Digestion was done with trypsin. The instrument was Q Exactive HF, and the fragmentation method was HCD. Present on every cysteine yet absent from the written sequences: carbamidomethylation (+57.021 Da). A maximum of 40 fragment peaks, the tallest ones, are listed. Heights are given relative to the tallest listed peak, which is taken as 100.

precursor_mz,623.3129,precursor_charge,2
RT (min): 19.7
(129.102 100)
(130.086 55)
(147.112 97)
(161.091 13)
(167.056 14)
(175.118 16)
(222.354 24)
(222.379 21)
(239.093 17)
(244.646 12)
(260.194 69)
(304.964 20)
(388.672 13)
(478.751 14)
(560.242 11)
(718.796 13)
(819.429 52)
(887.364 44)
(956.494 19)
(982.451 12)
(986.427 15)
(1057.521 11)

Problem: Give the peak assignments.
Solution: 147.112 (y1) | 260.194 (y2) | 819.429 (y7) | 956.494 (y8) | 478.751 (y8++) | 887.364 (b8) | 986.427 (b9) | 129.102 (y1-H2O) | 130.086 (y1-NH3) | 161.091 (a2)

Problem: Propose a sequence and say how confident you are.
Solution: STTHSNMQVIK
ID confidence: secure
Competing matches: nothing close

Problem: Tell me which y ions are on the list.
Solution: y1, y2, y7 and y8.